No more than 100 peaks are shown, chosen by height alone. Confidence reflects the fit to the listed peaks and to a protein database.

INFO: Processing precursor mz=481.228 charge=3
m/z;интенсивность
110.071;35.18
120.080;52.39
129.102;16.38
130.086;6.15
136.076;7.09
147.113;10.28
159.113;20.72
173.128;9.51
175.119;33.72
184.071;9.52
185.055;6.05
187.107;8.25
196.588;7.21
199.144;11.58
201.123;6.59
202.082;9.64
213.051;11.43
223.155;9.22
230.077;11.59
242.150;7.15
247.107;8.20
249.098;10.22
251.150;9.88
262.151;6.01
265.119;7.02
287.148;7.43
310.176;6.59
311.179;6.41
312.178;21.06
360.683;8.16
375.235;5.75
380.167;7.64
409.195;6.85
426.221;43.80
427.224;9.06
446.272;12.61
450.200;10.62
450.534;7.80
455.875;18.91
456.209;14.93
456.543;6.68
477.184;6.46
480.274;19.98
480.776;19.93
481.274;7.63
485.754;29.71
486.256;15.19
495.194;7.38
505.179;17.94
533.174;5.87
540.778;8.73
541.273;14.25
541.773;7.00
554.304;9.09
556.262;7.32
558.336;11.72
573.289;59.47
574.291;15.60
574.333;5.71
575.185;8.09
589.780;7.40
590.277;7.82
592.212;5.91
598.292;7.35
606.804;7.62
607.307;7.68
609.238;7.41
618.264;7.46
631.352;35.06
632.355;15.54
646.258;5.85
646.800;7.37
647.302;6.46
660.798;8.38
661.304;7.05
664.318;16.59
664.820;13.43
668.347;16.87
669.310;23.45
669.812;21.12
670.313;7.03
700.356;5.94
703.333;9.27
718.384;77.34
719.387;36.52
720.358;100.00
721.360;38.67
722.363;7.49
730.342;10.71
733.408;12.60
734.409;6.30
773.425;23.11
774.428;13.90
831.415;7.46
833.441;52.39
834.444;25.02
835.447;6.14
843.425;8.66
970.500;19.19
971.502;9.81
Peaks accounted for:
- 175.12: y1+ +R
- 312.18: y2+ +H
- 426.22: y3+ +N
- 573.29: y4+ +F
- 287.15: y4++
- 720.36: y5+ +F
- 360.68: y5++
- 833.44: y6+ +L
- 970.50: y7+ +H
- 485.75: y7++
- 606.80: y9++ +NQ
- 664.32: y10++ +D
- 230.08: b2+ +ND
- 609.24: b5+ +NQH
- 409.20: y3-NH3+
- 556.26: y4-NH3+
- 703.33: y5-NH3+
- 541.27: y8-NH3++
- 598.29: y9-NH3++
- 213.05: b2-NH3+
- 592.21: b5-NH3+
- 202.08: a2+
- 223.16: internal-HL-CO
- 251.15: internal-HL
- 380.17: internal-NQH
- 495.19: internal-DNQH
- 110.07: imm(H)
- 120.08: imm(F)
- 427.22: y3+ isotope
- 486.26: y7++ isotope
- 541.77: y8-NH3++ isotope
- 574.29: y4+ isotope
- 607.31: y9++ isotope
- 664.82: y10++ isotope
- 721.36: y5+ isotope
- 722.36: y5+ 2nd isotope
- 834.44: y6+ isotope
- 835.45: y6+ 2nd isotope
- 971.50: y7+ isotope
First choice: NDNQHLFFNHR (0.50) or NDNQHIFFNHR (0.50)
Neutral mass: 1440.662 Da
Further peaks fit a co-eluting peptide: AGLSGQAISR (2+, m/z 480.27): b3+ 242.15, y2+ 262.15, y3+ 375.24, y4+ 446.27, y5+ 574.33, y6+ 631.35, y7+ 718.38

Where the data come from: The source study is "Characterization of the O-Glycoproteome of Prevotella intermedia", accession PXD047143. In terms of species, the sample is from Prevotella intermedia ATCC 25611 = DSM 20706. Sample conditions: strain: ATCC 25611. For digestion, trypsin was used. What were the spectra measured on? Orbitrap Fusion Lumos.